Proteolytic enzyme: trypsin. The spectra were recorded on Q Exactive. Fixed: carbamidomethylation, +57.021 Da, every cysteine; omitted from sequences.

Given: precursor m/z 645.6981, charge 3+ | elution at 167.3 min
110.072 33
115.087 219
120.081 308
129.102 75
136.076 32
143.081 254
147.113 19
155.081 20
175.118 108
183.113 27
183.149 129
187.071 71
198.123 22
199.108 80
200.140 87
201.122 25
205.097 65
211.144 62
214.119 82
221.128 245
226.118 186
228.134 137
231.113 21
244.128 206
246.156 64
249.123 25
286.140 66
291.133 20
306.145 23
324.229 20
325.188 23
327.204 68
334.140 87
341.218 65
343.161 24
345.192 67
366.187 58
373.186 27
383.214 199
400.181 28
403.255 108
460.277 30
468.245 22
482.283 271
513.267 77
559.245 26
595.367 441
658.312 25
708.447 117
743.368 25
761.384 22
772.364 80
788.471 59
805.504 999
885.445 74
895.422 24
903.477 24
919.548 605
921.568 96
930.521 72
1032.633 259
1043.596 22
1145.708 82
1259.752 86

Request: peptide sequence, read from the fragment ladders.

A neutral mass of 1934.072 Da follows from the precursor at m/z 645.6981 with charge 3+.

Beginning at water plus a proton (19.018), read the y ions from the C-terminus:
y1 175.118: +156.100 = R
y2 246.156: +71.038 = A
y3 383.214: +137.058 = H
y4 482.283: +99.069 = V
y5 595.367: +113.084 = L/I
y6 708.447: +113.080 = L/I
y7 805.504: +97.057 = P
y8 919.548: +114.044 = N
y9 1032.633: +113.085 = L/I
y10 1145.708: +113.075 = L/I
y11 1259.752: +114.044 = N
Final y -> MH+: 675.33 = residues left unassigned

b ladder, read from the N-terminal end, beginning with a proton (1.007):
b2 143.081: +142.074 = a gap consistent with A + A
b3 244.128: +101.047 = T

Between the cleavages of b 244.128 and y 1259.752, by the precursor mass: 432.21 = residues left unassigned

That gives [gap 142.074]T[gap 432.21]NLLNPLLVHAR; these steps do not settle the rest. Read L as L or I.

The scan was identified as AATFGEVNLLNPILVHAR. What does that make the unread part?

AA accounts for the 142.074 gap (calc. 142.074).
FGEV accounts for the 432.21 gap (calc. 432.201).
Calculated mass 1934.074 Da; observed 1934.072 Da.

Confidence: 99%
Peaks accounted for: [(110.07, "immonium H"), (115.09, "a2"), (120.08, "immonium F"), (143.08, "b2"), (175.12, "y1"), (183.15, "internal PI-CO"), (187.07, "internal GE"), (200.14, "internal NL-CO"), (205.10, "internal FG"), (211.14, "internal PI"), (214.12, "internal VN"), (221.13, "internal TF-CO"), (226.12, "b3-H2O"), (228.13, "internal NL"), (231.11, "internal TF-H2O"), (244.13, "b3"), (246.16, "y2"), (249.12, "internal TF"), (286.14, "internal GEV"), (306.15, "internal TFG"), (324.23, "internal PIL"), (325.19, "internal LNP"), (327.20, "internal VNL"), (334.14, "internal FGE"), (341.22, "internal NLL"), (343.16, "internal EVN"), (366.19, "y3-NH3"), (373.19, "b4-H2O"), (383.21, "y3"), (400.18, "internal GEVN"), (403.26, "y7(2+)"), (460.28, "y8(2+)"), (482.28, "y4"), (559.25, "b6-H2O"), (595.37, "y5"), (658.31, "b7-H2O"), (708.45, "y6"), (772.36, "b8-H2O"), (788.47, "y7-NH3"), (805.50, "y7"), (885.45, "b9-H2O"), (919.55, "y8"), (1032.63, "y9"), (1145.71, "y10"), (1259.75, "y11")]